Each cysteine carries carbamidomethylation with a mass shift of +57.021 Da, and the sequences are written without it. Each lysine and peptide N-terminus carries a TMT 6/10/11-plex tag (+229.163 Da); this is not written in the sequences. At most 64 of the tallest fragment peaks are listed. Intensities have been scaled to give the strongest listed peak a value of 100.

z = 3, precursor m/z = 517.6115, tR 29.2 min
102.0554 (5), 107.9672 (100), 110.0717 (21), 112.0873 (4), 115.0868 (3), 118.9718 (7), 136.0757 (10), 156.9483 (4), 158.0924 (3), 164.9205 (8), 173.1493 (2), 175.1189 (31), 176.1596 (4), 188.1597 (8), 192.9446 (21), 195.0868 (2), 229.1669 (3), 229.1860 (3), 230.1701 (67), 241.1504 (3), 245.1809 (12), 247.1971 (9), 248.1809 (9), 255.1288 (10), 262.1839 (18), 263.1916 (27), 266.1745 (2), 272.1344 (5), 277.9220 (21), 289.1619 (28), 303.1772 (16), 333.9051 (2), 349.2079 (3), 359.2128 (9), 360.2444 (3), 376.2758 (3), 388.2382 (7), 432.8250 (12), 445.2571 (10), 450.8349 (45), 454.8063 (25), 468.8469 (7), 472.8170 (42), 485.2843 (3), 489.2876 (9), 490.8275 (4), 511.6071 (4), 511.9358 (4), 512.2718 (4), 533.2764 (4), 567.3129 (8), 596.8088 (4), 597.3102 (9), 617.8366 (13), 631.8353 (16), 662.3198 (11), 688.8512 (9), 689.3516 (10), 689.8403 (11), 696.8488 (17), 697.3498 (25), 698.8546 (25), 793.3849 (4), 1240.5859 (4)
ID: ESSENKENR (firm, 99%)
PTMs: only the fixed ones
Error: +1.6 ppm
Matched intensity: 29%
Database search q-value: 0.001
Source protein: Ubiquitin-associated protein 2 (Ubap2, Q91VX2)
Precursor neutral mass: 1549.813 Da
What each peak is: [(102.0554, "immonium E"), (112.0873, "immonium R-NH3"), (158.0924, "y1-NH3"), (175.1189, "y1"), (230.1701, "tag ion"), (272.1344, "y2-NH3"), (289.1619, "y2"), (359.2128, "b1"), (388.2382, "y4(2+)"), (445.2571, "y5(2+)"), (511.6071, "p-H2O(3+)"), (511.9358, "p-NH3(3+)"), (512.2718, "p-NH3(3+) iso1"), (533.2764, "b3"), (567.3129, "b6(2+)"), (596.8088, "y8(2+)"), (631.8353, "b7(2+)"), (662.3198, "b4"), (688.8512, "b8(2+)"), (689.3516, "b8(2+) iso1")]

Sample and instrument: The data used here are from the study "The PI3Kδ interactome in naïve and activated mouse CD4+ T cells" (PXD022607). The sample was taken from Mus musculus. The peptides come from proteins digested with trypsin. Recorded with HCD fragmentation (instrument: Q Exactive Plus).